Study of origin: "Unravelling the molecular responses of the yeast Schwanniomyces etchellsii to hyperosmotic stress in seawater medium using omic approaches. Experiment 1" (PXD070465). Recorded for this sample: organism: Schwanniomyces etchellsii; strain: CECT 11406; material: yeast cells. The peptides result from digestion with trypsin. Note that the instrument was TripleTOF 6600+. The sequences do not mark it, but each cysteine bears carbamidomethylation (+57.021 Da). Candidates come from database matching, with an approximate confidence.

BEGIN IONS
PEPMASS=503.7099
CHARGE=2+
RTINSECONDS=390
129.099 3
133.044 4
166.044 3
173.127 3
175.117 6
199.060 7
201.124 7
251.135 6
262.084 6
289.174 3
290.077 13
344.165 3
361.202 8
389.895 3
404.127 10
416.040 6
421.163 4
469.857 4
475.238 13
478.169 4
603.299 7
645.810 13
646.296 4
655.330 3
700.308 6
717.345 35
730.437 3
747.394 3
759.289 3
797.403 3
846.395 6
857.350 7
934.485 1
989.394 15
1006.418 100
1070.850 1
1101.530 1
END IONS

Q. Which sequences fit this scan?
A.
1) CENQNWR, probability 0.99

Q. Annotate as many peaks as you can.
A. 1006.418 prec, 717.345 y5, 290.077 b2, 475.238 y3, 404.127 b3, 361.202 y2, 603.299 y4, 846.395 y6, 700.308 y5-NH3, 175.117 y1, 262.084 a2, 133.044 a1

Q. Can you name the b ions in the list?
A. b2 and b3.

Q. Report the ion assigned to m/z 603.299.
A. Ion y4 is the peak at m/z 603.299: the last 4 residues (QNWR), charge 1+.

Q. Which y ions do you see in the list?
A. y1, y2, y3, y4, y5 and y6.

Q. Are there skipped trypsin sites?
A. The peptide contains none.